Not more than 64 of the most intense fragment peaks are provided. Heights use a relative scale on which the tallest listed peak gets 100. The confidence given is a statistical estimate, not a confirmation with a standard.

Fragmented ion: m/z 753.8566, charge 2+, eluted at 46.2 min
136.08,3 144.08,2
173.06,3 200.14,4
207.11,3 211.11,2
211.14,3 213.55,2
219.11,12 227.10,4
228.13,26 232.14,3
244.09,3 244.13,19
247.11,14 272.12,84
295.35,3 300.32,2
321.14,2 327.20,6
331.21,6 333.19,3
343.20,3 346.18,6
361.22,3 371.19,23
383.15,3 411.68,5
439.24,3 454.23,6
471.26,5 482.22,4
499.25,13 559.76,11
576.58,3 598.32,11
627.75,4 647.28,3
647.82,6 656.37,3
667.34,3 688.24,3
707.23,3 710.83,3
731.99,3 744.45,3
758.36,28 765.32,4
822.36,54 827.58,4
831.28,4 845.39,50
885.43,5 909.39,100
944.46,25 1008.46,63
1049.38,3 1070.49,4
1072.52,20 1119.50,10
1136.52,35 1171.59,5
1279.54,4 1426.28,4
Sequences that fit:
* DGVVQVSPNM(ox)MTGR [50%]
* DGVVQVSPNMM(ox)TGR [50%]
Protein match: Glutamate synthase (THSYN_07090, A0A2K8U5A5)
Protein positions: 373-386
Species: Candidatus Thiodictyon
Peaks accounted for, assuming the first: {"b2": 173.06, "internal VQ-CO": 200.14, "internal VQ": 228.13, "y2": 232.14, "a3": 244.13, "b3": 272.12, "internal VVQ": 327.20, "y3": 333.19, "a4": 343.20, "b4": 371.19, "y7^2+": 411.68, "a5": 471.26, "b5-NH3": 482.22, "b5": 499.25, "y10-H2O^2+": 559.76, "b6": 598.32, "b7-H2O": 667.34, "y7-CH4SO": 758.36, "y7": 822.36, "y8-CH4SO": 845.39, "y8": 909.39, "y9-CH4SO": 944.46, "y9": 1008.46, "y10-CH4SO": 1072.52, "y10-NH3": 1119.50, "y10": 1136.52, "y11-CH4SO": 1171.59}

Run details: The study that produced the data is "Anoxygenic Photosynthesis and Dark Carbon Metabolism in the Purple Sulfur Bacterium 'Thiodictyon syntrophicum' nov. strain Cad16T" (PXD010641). The biological source of the sample is Candidatus Thiodictyon syntrophicum str. Cad16. Digested with trypsin. Recorded with HCD fragmentation (instrument: Q Exactive).